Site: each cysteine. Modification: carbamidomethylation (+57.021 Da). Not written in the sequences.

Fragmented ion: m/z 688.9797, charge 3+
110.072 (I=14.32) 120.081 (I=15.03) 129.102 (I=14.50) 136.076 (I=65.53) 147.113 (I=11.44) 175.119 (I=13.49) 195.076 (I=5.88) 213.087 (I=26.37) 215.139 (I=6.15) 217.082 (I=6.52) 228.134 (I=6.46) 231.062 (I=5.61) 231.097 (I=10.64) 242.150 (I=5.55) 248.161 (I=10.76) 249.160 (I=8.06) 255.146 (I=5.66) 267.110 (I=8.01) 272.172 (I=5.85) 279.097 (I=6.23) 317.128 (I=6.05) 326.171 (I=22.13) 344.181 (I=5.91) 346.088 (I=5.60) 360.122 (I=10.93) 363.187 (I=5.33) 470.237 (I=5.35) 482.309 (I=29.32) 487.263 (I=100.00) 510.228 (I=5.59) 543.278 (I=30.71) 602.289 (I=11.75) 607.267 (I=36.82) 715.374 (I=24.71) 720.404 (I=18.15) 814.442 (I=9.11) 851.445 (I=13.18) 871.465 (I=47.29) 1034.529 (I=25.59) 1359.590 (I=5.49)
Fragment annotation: y1 +K 147.11 | y2 +T 248.16 | y3 +D 363.19 | y4 +M[+15.9949] 510.23 | b2 +LN 228.13 | b6 720.40 | b7 +M 851.45 | b11 1359.59 | y1-H2O 129.10 | y5-CH4SO 543.28 | int(DDD) 346.09 | int(PM[+15.9949]D) 360.12 | H immonium 110.07 | Y immonium 136.08
Likeliest peptide: LNIHELMYDDDVPM[+15.9949]DTK
Match confidence: 99%
Other candidates: -
Formula: C88H137N21O32S2
Error: -0.3 ppm
Intensity explained: 32%
Bonds covered: 8 of 16
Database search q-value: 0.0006
Species: Spodoptera frugiperda
Neutral mass: 2063.917 Da

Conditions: Species in the dataset: Spodoptera frugiperda and Trichoplusia ni. Recorded for this sample: strain: Sf21; material: cells; extract: tryptic peptides, high pH reversed-phase prefractionated; method: MaxQuant Andromeda peak list, HCD FTMS. For digestion, trypsin was used. Fragments with a clear isotope pattern were recalculated as singly charged ions.